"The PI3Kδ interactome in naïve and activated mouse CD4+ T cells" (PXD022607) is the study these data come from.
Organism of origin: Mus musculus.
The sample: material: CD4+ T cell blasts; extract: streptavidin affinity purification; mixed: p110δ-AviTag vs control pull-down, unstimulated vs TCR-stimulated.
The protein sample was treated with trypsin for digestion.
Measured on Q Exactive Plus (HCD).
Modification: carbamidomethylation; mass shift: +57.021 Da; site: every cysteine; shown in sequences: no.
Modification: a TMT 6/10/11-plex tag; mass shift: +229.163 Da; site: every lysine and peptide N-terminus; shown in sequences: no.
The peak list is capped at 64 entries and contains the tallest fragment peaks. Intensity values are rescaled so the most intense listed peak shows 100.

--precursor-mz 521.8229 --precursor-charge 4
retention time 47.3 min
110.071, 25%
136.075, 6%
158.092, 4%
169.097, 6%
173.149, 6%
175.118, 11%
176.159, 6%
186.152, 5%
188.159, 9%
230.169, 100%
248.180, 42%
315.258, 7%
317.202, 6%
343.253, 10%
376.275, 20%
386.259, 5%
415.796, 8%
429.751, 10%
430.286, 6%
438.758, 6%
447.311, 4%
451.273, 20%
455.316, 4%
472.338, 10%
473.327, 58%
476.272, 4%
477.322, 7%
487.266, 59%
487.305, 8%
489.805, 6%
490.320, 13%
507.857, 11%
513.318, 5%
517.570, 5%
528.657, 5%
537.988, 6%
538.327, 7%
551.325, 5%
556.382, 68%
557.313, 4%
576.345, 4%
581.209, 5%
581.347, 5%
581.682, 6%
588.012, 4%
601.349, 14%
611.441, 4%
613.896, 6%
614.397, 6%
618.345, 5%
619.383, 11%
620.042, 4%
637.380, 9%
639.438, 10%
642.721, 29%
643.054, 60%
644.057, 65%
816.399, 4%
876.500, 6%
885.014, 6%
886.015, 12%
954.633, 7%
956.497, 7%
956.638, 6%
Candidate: LSGNTRDPALKPK (99%)
PTMs: only the fixed ones | Formula: C84[13C]12H165N22[15N]3O25 | Intensity explained: 50% | Bonds covered: 11 of 12 | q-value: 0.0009 | Measured neutral mass: 2083.262 Da | Stretches of unproven order: T5-R6
What each peak is:
- 376.275: y1+ +K
- 473.327: y2+ +P
- 415.796: y3++ +K
- 472.338: y4++ +L
- 507.857: y5++ +A
- 556.382: y6++ +P
- 613.896: y7++ +D
- 581.347: y12+++
- 343.253: b1+ +L
- 430.286: b2+ +S
- 487.305: b3+ +G
- 601.349: b4+ +N
- 429.751: b6++ +TR
- 487.266: b7++ +D
- 537.988: b11+++
- 455.316: y2-H2O+
- 956.497: b7-NH3+
- 315.258: a1+
- 517.570: p-NH3++++
- 639.438: internal-PALK
- 230.169: tag ion
- 538.327: b11+++ M+1
- 581.682: y12+++ M+1
- 614.397: y7++ M+1